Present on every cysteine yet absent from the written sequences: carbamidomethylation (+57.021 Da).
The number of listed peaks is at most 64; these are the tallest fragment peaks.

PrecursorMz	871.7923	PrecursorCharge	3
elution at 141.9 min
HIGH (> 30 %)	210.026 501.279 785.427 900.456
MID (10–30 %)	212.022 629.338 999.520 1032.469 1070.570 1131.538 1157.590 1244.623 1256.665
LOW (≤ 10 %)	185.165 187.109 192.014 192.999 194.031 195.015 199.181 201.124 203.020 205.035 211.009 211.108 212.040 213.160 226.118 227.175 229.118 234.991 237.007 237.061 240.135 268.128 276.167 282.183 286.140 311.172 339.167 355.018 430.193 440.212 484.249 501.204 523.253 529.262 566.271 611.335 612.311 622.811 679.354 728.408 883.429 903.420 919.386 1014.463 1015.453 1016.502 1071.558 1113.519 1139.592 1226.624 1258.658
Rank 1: EVGATTNDMIVLIVSAVDGVQPQTR
Reliability: secure
Runners-up: n/a
Modifications: none
Elemental formula: C111H189N31O39S
Theoretical neutral mass: 2612.3480 Da
Precursor error: +2.7 ppm
Bonds covered: 16 of 24
From protein: Translation initiation factor IF-2, chloroplastic (LtaPh_2211900, A0A640KHR1)
Precursor neutral mass: 2612.355 Da
Ions assigned:
276.167,y2
501.279,y4
629.338,y5
728.408,y6
785.427,y7
900.456,y8
999.520,y9
1070.570,y10
1157.590,y11
1256.665,y12
229.118,b2
286.140,b3
919.386,b9
1032.469,b10
1131.538,b11
1244.623,b12
484.249,y4-NH3
612.311,y5-NH3
883.429,y8-NH3
1139.592,y11-H2O
211.108,b2-H2O
268.128,b3-H2O
339.167,b4-H2O
440.212,b5-H2O
1014.463,b10-H2O
1113.519,b11-H2O
201.124,a2
185.165,internal IV-CO
187.109,internal VS
199.181,internal LI-CO
213.160,internal IV
226.118,internal QP
227.175,internal LI

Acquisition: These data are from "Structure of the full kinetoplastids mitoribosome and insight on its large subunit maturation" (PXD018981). The study covers Leishmania tarentolae and Trypanosoma cruzi cruzi. The digest was prepared with trypsin. Acquisition details: instrument Q Exactive, fragmentation HCD.